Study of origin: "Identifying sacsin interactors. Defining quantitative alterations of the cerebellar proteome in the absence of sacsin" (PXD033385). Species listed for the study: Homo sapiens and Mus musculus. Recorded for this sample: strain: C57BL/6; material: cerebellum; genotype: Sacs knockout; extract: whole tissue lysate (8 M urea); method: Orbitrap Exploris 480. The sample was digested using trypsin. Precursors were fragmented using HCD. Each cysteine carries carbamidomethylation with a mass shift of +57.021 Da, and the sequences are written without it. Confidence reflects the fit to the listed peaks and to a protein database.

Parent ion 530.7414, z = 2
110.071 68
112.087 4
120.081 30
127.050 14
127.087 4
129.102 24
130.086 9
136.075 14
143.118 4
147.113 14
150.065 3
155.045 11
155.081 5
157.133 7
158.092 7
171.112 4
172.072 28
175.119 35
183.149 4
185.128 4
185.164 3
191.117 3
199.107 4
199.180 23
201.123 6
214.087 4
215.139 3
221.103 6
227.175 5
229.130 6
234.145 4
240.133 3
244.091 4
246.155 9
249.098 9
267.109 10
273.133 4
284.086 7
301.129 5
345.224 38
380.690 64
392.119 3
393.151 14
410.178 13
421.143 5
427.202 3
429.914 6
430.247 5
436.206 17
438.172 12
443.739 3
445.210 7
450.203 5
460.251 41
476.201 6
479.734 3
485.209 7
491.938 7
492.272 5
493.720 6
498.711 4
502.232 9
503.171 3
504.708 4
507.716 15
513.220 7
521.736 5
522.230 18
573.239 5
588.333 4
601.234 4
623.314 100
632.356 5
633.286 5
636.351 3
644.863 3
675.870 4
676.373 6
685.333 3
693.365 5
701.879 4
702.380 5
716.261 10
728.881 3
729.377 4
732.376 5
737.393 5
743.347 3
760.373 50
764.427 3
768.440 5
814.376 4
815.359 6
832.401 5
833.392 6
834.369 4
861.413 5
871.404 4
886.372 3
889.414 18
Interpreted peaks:
* 175.119 = y(1) +R
* 246.155 = y(2) +A
* 345.224 = y(3) +V
* 460.251 = y(4) +D
* 623.314 = y(5) +Y
* 760.373 = y(6) +H
* 380.690 = y(6)^2+
* 889.414 = y(7) +E
* 445.210 = y(7)^2+
* 502.232 = y(8)^2+ +N
* 172.072 = b(2) +GN
* 438.172 = b(4) +EH
* 601.234 = b(5) +Y
* 716.261 = b(6) +D
* 886.372 = b(8) +VA
* 158.092 = y(1)-17
* 229.130 = y(2)-17
* 743.347 = y(6)-17
* 871.404 = y(7)-18
* 436.206 = y(7)-18^2+
* 493.720 = y(8)-17^2+
* 155.045 = b(2)-17
* 284.086 = b(3)-17
* 421.143 = b(4)-17
* 410.178 = a(4)
* 573.239 = a(5)
* 521.736 = prec-18^2+
* 522.230 = prec-17^2+
* 143.118 = int VA-28
* 171.112 = int VA
* 244.091 = int NE
* 249.098 = int EH-18
* 267.109 = int EH
* 273.133 = int HY-28
* 301.129 = int HY
* 110.071 = imm(H)
* 112.087 = imm(R-17)
* 136.075 = imm(Y)
Candidate: GNEHYDVAR, 0.99
Formula: C44H65N15O16; Theoretical neutral mass: 1059.4734 Da; Mass error: -4.8 ppm; Share of listed intensity explained: 63%; Backbone bonds with an ion: 8 of 8; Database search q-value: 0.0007; Protein: ATP synthase F(1) complex catalytic subunit beta, mitochondrial (Atp5f1b, P56480); Precursor neutral mass: 1059.468 Da; Residues the ladder does not order: none